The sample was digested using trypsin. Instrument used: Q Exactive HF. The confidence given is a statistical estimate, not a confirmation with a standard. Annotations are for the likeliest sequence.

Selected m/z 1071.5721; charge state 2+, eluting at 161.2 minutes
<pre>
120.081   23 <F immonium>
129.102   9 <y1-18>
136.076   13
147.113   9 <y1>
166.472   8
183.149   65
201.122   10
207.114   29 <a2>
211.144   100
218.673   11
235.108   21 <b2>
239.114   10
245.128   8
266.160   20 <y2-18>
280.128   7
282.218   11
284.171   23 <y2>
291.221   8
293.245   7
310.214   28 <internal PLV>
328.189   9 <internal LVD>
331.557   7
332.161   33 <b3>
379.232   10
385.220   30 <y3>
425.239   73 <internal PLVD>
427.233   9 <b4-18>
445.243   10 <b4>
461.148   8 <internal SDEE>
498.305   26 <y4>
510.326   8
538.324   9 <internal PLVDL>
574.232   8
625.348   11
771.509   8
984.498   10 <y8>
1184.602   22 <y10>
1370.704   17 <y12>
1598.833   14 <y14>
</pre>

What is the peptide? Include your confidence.
SFPLVDLSVLSDEEILTHK (very high, 99%)

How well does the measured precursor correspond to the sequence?
That is an error of +1.9 ppm, since the calculated m/z is 1071.5701.

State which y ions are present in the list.
y1, y2, y3, y4, y8, y10, y12 and y14.